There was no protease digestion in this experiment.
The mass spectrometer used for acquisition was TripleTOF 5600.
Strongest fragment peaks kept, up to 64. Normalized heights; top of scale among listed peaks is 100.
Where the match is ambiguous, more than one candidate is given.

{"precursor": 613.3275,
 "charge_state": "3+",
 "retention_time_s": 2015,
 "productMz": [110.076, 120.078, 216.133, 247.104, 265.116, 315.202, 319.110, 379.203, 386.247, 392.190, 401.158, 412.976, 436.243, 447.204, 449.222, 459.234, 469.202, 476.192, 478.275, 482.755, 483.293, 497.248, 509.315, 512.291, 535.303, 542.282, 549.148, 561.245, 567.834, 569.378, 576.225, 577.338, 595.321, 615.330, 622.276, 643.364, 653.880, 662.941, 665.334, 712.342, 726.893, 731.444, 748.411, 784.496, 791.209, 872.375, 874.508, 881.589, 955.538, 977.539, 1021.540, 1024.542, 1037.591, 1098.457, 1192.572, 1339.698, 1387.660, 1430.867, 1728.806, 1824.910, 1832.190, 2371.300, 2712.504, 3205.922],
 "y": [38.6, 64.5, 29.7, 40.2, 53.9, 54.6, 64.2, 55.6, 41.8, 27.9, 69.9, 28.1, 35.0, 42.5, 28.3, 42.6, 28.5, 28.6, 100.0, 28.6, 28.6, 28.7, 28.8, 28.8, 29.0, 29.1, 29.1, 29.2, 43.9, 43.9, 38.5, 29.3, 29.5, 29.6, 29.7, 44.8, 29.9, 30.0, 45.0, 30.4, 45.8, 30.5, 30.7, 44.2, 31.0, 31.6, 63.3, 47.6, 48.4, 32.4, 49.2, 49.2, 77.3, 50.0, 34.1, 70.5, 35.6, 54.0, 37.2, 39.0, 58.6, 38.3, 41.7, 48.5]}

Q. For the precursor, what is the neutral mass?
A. The m/z less the proton mass (1.00728), all multiplied by 3, is 1836.961 Da.

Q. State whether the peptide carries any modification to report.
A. No, none to report.

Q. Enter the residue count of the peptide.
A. It contains 16 residues.

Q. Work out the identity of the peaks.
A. 315.202 -> y3 +PAK, 386.247 -> y4 +A, 874.508 -> y8, 1037.591 -> y9 +Y, 379.203 -> b4, 478.275 -> b5 +V, 615.330 -> b6 +H, 482.755 -> b8(2+) +WY, 1192.572 -> b10 +LD, 1339.698 -> b11 +F, 726.893 -> b12(2+) +L, 110.076 -> a1, 392.190 -> YLD internal, 120.078 -> imm F

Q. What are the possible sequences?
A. HGIAVHWYLDFLAPAK (prob. 99%)

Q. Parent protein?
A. Lysosomal acid glucosylceramidase (GBA1, P04062), residues 345 to 360.

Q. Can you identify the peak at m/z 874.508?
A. m/z: 874.508 | Ion: y8 | Description: the last 8 residues (LDFLAPAK), charge 1+

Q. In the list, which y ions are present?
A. y3, y4, y8 and y9.